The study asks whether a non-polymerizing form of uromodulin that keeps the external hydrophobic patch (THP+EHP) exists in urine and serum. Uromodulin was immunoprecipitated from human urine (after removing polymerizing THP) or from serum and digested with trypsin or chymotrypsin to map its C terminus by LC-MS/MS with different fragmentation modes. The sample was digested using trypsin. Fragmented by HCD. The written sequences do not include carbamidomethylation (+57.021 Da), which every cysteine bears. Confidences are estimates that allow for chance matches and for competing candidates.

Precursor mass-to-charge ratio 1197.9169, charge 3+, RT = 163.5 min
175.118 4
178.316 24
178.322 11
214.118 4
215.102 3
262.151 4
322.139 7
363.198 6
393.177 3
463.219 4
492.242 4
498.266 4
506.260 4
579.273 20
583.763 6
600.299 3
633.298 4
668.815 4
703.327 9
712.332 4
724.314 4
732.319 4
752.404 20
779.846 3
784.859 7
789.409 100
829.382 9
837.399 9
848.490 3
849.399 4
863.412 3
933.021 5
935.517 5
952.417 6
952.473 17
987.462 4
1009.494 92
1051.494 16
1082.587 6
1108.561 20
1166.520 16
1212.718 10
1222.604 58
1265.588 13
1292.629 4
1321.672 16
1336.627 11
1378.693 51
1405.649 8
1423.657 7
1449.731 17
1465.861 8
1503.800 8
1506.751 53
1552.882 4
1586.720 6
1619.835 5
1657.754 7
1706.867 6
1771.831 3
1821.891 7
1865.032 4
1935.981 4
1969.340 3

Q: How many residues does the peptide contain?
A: Residues: 34.

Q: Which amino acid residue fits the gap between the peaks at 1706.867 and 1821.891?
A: They sit 115.024 apart, and that matches aspartate (D) (residue mass 115.027).

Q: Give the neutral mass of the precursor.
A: 3590.729 Da, found by subtracting 1.00728 from the m/z and multiplying the difference by 3.

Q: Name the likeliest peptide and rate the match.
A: TTDYKDLDVDVASYAIDSLGAGVNVGYPISETSR
Match probability: 0.99

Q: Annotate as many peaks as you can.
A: y1 at 175.12, internal-VN at 214.12, internal-DV at 215.10, y2 at 262.15, internal-ASY at 322.14, y3 at 363.20, internal-ASYA at 393.18, internal-YAID at 463.22, y4 at 492.24, y5 at 579.27, b10++ at 583.76, b11++ at 633.30, b12++ at 668.82, b13-H2O++ at 703.33, b13++ at 712.33, b6 at 724.31, b14-H2O++ at 784.86, y7 at 789.41, b15++ at 829.38, b7 at 837.40, b8 at 952.42, y8 at 952.47, y9 at 1009.49, b9 at 1051.49, y10 at 1108.56, b10 at 1166.52, y11 at 1222.60, b11 at 1265.59, y12 at 1321.67, b12 at 1336.63, y13 at 1378.69, b13-H2O at 1405.65, b13 at 1423.66, y14 at 1449.73, y15 at 1506.75, b14 at 1586.72, y16 at 1619.84, b15 at 1657.75, y17 at 1706.87, y18 at 1821.89

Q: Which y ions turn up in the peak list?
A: y1, y2, y3, y4, y5, y7, y8, y9, y10, y11, y12, y13, y14, y15, y16, y17 and y18.

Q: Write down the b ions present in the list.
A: b6, b7, b8, b9, b10, b11, b12, b13, b14 and b15.

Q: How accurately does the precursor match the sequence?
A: m/z (calc) = 1197.9161; error = +0.7 ppm.

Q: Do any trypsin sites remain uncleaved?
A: The enzyme failed to cut after K5, giving a count of 1.